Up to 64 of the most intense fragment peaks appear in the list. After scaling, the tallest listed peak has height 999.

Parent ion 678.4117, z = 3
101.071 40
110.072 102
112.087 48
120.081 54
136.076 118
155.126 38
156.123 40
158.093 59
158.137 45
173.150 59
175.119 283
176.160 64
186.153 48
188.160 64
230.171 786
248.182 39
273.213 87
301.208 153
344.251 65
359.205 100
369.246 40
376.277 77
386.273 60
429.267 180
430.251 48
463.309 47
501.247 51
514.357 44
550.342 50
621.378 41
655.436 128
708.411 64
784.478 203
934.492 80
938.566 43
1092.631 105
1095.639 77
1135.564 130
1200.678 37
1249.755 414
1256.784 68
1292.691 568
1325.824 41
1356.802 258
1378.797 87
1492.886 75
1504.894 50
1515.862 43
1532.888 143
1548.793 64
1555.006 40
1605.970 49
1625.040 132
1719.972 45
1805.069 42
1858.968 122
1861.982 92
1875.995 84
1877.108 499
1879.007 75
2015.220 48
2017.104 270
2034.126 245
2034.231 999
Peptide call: [TMT6plex]-AQLLEPSK[TMT6plex]SASSK[TMT6plex]
Chance of being right: 0.99
Other possibilities: none close
Modifications: a TMT 6/10/11-plex tag on the N-terminus, a TMT 6/10/11-plex tag on K8 and a TMT 6/10/11-plex tag on K13; Theoretical neutral mass: 2032.2137 Da; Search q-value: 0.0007; Species: Homo sapiens; Observed mass: 2032.213 Da; Order not shown by the fragments: P6-K8
Interpreted peaks: 101.071 is imm(Q); 230.171 is tag ion; 273.213 is a1; 301.208 is b1; 376.277 is y1; 429.267 is b2; 463.309 is y2; 514.357 is a3; 550.342 is y3; 621.378 is y4; 655.436 is b4; 708.411 is y5; 784.478 is b5; 1249.755 is y8; 1325.824 is b8; 1378.797 is y9

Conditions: Sample from Homo sapiens. Proteins were cut into peptides with trypsin. For these measurements the instrument was Q Exactive HF-X. Processing: isotope clusters collapsed and converted to charge 1; other peaks left as measured.